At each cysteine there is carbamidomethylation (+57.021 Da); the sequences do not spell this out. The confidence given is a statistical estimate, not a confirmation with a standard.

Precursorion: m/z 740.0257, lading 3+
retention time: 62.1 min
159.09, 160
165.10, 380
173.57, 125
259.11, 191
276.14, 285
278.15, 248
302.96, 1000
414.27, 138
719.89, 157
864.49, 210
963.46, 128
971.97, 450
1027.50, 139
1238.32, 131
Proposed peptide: FQEEMDTVMKDPYKVVMK (0.60)
Neutral mass: 2217.055 Da
Peaks accounted for: 259.11 (b2-NH3); 276.14 (b2); 278.15 (y2); 719.89 (y12++); 864.49 (y7); 963.46 (y16-NH3++); 971.97 (y16++)

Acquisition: The origin of the sample is Homo sapiens. Peptides were generated by digestion with trypsin. Note that the data were acquired on Q Exactive HF with HCD fragmentation.